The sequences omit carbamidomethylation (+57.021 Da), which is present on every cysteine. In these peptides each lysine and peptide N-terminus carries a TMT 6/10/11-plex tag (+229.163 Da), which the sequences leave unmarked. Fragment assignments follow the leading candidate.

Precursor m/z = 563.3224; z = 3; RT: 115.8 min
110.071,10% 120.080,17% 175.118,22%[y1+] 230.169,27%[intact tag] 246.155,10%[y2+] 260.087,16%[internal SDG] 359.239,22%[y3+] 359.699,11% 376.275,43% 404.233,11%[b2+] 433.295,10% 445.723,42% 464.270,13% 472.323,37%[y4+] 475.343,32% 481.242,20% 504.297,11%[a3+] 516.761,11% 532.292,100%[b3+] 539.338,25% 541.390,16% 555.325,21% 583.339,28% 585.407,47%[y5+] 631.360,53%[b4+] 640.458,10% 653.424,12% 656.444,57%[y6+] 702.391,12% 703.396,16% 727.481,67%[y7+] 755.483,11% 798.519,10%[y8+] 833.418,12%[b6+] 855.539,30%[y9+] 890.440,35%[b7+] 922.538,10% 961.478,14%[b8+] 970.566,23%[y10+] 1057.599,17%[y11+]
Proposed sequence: SSQVSDGAAALLLAR (99%)
Mods: only the fixed ones; Elemental formula: C69[13C]4H127N20[15N]O24; Calculated mass: 1686.9467 Da; Bonds covered: 13 of 14; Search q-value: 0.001; Source protein: acetyl-CoA C-acetyltransferase (ACAA1, A0ABI7WP29); Organism: Felis catus; Observed mass: 1686.945 Da; Termini: one end was not made by the enzyme

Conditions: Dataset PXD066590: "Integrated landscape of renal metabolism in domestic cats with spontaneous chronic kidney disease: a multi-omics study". Species: Felis catus. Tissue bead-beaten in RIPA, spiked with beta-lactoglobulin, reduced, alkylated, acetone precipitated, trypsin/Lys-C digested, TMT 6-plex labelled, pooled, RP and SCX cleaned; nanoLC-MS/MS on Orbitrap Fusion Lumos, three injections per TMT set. Conditions of this sample: material: kidney cortex. The proteins had been digested by trypsin. Which instrument? Orbitrap Fusion Lumos.